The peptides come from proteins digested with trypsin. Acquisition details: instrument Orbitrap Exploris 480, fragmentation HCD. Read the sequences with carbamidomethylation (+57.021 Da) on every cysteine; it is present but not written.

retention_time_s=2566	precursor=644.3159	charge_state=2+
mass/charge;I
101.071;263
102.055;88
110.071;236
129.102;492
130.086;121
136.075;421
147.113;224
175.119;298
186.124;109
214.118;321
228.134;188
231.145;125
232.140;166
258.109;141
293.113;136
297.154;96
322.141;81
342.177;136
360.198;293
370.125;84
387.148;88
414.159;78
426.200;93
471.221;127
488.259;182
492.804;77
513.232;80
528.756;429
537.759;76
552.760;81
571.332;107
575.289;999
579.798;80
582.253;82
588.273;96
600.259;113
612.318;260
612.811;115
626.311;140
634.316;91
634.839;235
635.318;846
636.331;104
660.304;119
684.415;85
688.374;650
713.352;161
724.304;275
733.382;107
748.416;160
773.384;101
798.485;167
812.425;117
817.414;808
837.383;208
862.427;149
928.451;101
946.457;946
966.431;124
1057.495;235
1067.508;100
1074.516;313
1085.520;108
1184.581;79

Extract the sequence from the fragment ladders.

Taking the precursor at m/z 644.3159 with its charge of 2+, we get a neutral mass of 1286.617 Da.

y fragments, read from the C-terminus, starting with one water and one proton (19.018):
y1 175.119: +156.101 = R
y2 232.140: +57.021 = G
y(n) 360.198: +128.058 = a mass that would fit Q, or A + G
y(n) 488.259: +128.061 = Q
y(n) 575.289: +87.030 = S
y(n) 688.374: +113.085 = L/I
y(n) 817.414: +129.040 = E
y(n) 946.457: +129.043 = E
y(n) 1074.516: +128.059 = Q
The gap from the last y ion to the whole peptide (MH+) is 213.11, which corresponds to a mass that would fit G + R, or N + V

From a start of one proton (1.007), the b ions read from the N-terminal end:
b(n) 214.118: +213.111 = a mass that would fit G + R, or N + V
b(n) 342.177: +128.059 = Q
b(n) 471.221: +129.044 = E
b(n) 600.259: +129.038 = E
b(n) 713.352: +113.093 = L/I

Result: <gap 213.111>QEELSQ<gap 128.058>GR, incomplete where a mass is shown. I and L are not distinguished.

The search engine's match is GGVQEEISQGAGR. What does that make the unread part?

- GGV: calculated 213.111, observed 213.111
- GA: calculated 128.059, observed 128.058
The whole peptide comes to 1286.621 Da, against 1286.617 measured.

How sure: secure
Assigned peaks: 101.07 (Imm-Q) | 102.06 (Imm-E) | 175.12 (y1) | 186.12 (a3) | 214.12 (b3) | 228.13 (internal VQ) | 232.14 (y2) | 258.11 (internal QE) | 342.18 (b4) | 360.20 (y4) | 387.15 (internal QEE) | 471.22 (b5) | 488.26 (y5) | 528.76 (y10-H2O(2+)) | 537.76 (y10(2+)) | 575.29 (y6) | 582.25 (b6-H2O) | 600.26 (b6) | 635.32 (p-H2O(2+)) | 688.37 (y7) | 713.35 (b7) | 817.41 (y8) | 946.46 (y9) | 1057.50 (y10-NH3) | 1074.52 (y10)